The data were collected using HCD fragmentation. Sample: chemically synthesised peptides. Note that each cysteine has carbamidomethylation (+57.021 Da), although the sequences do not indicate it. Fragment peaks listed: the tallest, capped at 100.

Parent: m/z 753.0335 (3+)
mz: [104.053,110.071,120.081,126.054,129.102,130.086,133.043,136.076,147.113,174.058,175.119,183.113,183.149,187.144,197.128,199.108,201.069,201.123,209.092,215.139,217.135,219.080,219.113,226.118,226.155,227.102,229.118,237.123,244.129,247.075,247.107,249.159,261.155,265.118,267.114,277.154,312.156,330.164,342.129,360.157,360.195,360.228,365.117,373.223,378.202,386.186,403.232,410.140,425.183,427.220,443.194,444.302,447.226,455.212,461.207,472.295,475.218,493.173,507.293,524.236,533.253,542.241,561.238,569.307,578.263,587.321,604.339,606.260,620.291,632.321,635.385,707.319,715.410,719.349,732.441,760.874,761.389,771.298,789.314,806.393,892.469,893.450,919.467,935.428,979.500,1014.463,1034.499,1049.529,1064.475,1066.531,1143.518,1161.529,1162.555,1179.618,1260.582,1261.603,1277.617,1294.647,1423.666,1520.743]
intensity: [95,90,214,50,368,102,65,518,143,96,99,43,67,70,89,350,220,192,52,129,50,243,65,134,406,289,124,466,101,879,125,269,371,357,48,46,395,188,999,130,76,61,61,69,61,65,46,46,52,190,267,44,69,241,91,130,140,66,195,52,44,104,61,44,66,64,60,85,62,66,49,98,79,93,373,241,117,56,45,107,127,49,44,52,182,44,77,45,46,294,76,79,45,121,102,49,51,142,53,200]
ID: MDLTYIPEDLSSCPKFVNK
Confidence: confident
Modifications: only the fixed ones
Calculated monoisotopic mass: 2256.0806 Da
Precursor mass error: -0.9 ppm
Explained intensity: 56%
Backbone bonds with an ion: 15 of 18
Neutral mass: 2256.079 Da
Peaks accounted for: 147.113: y1 | 261.155: y2 | 360.228: y3 | 507.293: y4 | 635.385: y5 | 732.441: y6 | 892.469: y7 | 979.500: y8 | 1066.531: y9 | 1179.618: y10 | 1294.647: y11 | 1520.743: y13 | 760.874: y13++ | 247.075: b2 | 360.157: b3 | 461.207: b4 | 129.102: y1-H2O | 130.086: y1-NH3 | 244.129: y2-NH3 | 715.410: y6-NH3 | 1277.617: y11-NH3 | 443.194: b4-H2O | 606.260: b5-H2O | 719.349: b6-H2O | 1260.582: b11-H2O | 219.080: a2 | 312.156: internal-DLT-H2O | 330.164: internal-DLT | 342.129: internal-PED | 373.223: internal-PKF | 378.202: internal-LTY | 386.186: internal-CPK | 455.212: internal-IPED | 472.295: internal-PKFV | 533.253: internal-CPKF | 104.053: immonium M | 120.081: immonium F | 133.043: immonium C(cam) | 136.076: immonium Y